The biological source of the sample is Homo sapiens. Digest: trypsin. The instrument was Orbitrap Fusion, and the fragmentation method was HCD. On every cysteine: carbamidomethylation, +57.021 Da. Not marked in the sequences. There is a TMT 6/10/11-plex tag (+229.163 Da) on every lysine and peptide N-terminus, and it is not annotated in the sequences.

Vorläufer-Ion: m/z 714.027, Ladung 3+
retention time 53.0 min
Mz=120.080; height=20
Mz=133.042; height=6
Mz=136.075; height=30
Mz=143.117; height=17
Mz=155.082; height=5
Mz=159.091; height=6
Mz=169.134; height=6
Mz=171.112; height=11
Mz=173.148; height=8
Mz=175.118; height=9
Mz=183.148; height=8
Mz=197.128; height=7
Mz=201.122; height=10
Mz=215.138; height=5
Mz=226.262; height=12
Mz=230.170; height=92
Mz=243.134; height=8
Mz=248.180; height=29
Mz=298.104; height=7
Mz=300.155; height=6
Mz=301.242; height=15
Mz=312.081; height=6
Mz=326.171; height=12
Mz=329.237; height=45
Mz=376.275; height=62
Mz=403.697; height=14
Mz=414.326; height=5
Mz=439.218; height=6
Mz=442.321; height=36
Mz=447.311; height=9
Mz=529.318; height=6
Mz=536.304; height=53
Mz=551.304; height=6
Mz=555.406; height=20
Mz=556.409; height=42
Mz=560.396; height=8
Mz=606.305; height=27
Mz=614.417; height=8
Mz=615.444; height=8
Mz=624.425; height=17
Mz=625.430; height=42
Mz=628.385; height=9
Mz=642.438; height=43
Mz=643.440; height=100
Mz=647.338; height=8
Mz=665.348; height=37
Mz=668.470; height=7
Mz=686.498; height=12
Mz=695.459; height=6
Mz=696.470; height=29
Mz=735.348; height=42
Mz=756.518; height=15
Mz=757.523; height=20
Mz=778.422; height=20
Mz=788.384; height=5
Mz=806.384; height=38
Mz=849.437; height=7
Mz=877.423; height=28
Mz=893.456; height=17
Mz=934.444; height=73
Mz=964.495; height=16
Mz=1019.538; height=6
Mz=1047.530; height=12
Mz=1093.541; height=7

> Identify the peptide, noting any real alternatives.
1. FGGDEAAGLEADLECK (firm)

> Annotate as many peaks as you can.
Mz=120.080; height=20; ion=imm. F
Mz=133.042; height=6; ion=imm. C(cam)
Mz=136.075; height=30; ion=unknown
Mz=143.117; height=17; ion=unknown
Mz=155.082; height=5; ion=unknown
Mz=159.091; height=6; ion=unknown
Mz=169.134; height=6; ion=unknown
Mz=171.112; height=11; ion=unknown
Mz=173.148; height=8; ion=unknown
Mz=175.118; height=9; ion=unknown
Mz=183.148; height=8; ion=unknown
Mz=197.128; height=7; ion=unknown
Mz=201.122; height=10; ion=unknown
Mz=215.138; height=5; ion=unknown
Mz=226.262; height=12; ion=unknown
Mz=230.170; height=92; ion=tag ion
Mz=243.134; height=8; ion=unknown
Mz=248.180; height=29; ion=unknown
Mz=298.104; height=7; ion=unknown
Mz=300.155; height=6; ion=internal GLE
Mz=301.242; height=15; ion=unknown
Mz=312.081; height=6; ion=unknown
Mz=326.171; height=12; ion=unknown
Mz=329.237; height=45; ion=unknown
Mz=376.275; height=62; ion=y(1)
Mz=403.697; height=14; ion=unknown
Mz=414.326; height=5; ion=unknown
Mz=439.218; height=6; ion=unknown
Mz=442.321; height=36; ion=unknown
Mz=447.311; height=9; ion=unknown
Mz=529.318; height=6; ion=unknown
Mz=536.304; height=53; ion=y(2)
Mz=551.304; height=6; ion=unknown
Mz=555.406; height=20; ion=unknown
Mz=556.409; height=42; ion=unknown
Mz=560.396; height=8; ion=unknown
Mz=606.305; height=27; ion=b(4)
Mz=614.417; height=8; ion=unknown
Mz=615.444; height=8; ion=unknown
Mz=624.425; height=17; ion=unknown
Mz=625.430; height=42; ion=unknown
Mz=628.385; height=9; ion=unknown
Mz=642.438; height=43; ion=unknown
Mz=643.440; height=100; ion=unknown
Mz=647.338; height=8; ion=y(3)-18
Mz=665.348; height=37; ion=y(3)
Mz=668.470; height=7; ion=unknown
Mz=686.498; height=12; ion=unknown
Mz=695.459; height=6; ion=unknown
Mz=696.470; height=29; ion=unknown
Mz=735.348; height=42; ion=b(5)
Mz=756.518; height=15; ion=unknown
Mz=757.523; height=20; ion=unknown
Mz=778.422; height=20; ion=unknown
Mz=788.384; height=5; ion=unknown
Mz=806.384; height=38; ion=b(6)
Mz=849.437; height=7; ion=unknown
Mz=877.423; height=28; ion=b(7)
Mz=893.456; height=17; ion=y(5)
Mz=934.444; height=73; ion=b(8)
Mz=964.495; height=16; ion=y(6)
Mz=1019.538; height=6; ion=a(9)
Mz=1047.530; height=12; ion=b(9)
Mz=1093.541; height=7; ion=y(7)

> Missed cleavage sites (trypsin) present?
No missed cleavages.

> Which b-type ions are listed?
b4, b5, b6, b7, b8 and b9.

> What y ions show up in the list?
y1, y2, y3, y5, y6 and y7.